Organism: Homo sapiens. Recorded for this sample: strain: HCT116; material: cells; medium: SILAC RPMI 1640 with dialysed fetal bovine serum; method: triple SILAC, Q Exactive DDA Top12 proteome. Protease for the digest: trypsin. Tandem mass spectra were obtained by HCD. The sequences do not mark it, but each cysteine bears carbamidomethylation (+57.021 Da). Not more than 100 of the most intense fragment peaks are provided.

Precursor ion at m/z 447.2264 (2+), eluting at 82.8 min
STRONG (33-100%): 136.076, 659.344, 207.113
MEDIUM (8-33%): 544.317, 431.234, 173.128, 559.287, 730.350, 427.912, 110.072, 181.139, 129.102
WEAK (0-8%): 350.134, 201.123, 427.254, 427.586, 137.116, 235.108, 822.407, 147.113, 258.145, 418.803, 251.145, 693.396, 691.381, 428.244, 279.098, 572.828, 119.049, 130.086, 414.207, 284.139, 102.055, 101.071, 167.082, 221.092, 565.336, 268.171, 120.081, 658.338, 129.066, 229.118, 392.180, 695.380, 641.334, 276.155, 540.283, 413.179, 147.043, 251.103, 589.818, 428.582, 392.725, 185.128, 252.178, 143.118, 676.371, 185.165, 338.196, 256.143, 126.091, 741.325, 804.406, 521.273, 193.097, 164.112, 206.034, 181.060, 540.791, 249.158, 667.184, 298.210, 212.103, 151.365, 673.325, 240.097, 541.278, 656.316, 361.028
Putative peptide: AYDHLFK (confidence 35%) or YAN(deam)IFHK (confidence 25%) or none of these (confidence 40%)
Different peptides fit this precursor.
Peak assignments under the best match:
147.113 y1
544.317 y4
659.344 y5
822.407 y6
235.108 b2
350.134 b3
129.102 y1-H2O
130.086 y1-NH3
641.334 y5-H2O
804.406 y6-H2O
207.113 a2
251.103 YD-CO internal
279.098 YD internal
110.072 imm H
120.081 imm F
136.076 imm Y